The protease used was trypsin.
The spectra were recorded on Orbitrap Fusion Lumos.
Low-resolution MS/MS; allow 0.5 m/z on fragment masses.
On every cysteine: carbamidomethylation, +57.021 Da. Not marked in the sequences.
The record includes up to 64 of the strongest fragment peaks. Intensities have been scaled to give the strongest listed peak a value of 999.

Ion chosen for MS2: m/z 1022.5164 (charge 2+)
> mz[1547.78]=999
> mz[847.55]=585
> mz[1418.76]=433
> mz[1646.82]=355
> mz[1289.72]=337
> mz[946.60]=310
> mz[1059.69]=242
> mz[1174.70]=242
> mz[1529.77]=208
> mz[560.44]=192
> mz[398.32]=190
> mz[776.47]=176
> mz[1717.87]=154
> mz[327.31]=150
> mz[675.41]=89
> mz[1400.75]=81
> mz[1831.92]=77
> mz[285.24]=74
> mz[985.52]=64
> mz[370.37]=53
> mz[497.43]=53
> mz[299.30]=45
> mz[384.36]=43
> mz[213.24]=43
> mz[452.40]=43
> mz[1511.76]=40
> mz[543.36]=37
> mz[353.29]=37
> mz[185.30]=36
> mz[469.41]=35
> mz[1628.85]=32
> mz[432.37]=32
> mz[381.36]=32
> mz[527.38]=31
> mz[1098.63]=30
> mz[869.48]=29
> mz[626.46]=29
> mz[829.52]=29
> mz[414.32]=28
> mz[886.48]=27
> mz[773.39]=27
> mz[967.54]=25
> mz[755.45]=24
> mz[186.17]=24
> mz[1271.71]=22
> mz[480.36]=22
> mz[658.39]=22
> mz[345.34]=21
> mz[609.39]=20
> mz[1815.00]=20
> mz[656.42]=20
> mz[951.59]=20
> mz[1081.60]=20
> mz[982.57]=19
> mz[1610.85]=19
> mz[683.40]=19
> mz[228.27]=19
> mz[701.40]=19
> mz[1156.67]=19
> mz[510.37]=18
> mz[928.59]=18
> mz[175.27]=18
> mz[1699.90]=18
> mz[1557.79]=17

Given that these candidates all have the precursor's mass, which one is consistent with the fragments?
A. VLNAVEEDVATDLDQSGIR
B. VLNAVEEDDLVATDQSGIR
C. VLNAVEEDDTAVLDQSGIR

VLNAVEEDDLVATDQSGIR, labeled B.

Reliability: very high
Ion assignments: 175.27: y1+ | 345.34: y3+ | 432.37: y4+ | 560.44: y5+ | 675.41: y6+ | 776.47: y7+ | 847.55: y8+ | 946.60: y9+ | 1059.69: y10+ | 1174.70: y11+ | 1289.72: y12+ | 1418.76: y13+ | 1547.78: y14+ | 1646.82: y15+ | 1717.87: y16+ | 1831.92: y17+ | 213.24: b2+ | 327.31: b3+ | 398.32: b4+ | 497.43: b5+ | 626.46: b6+ | 755.45: b7+ | 985.52: b9+ | 1098.63: b10+ | 414.32: y4-H2O+ | 543.36: y5-NH3+ | 658.39: y6-NH3+ | 829.52: y8-H2O+ | 928.59: y9-H2O+ | 1156.67: y11-H2O+ | 1271.71: y12-H2O+ | 1400.75: y13-H2O+ | 1529.77: y14-H2O+ | 1628.85: y15-H2O+ | 1815.00: y17-NH3+ | 381.36: b4-NH3+ | 480.36: b5-NH3+ | 609.39: b6-NH3+ | 967.54: b9-H2O+ | 1081.60: b10-NH3+ | 185.30: a2+ | 299.30: a3+ | 370.37: a4+ | 469.41: a5+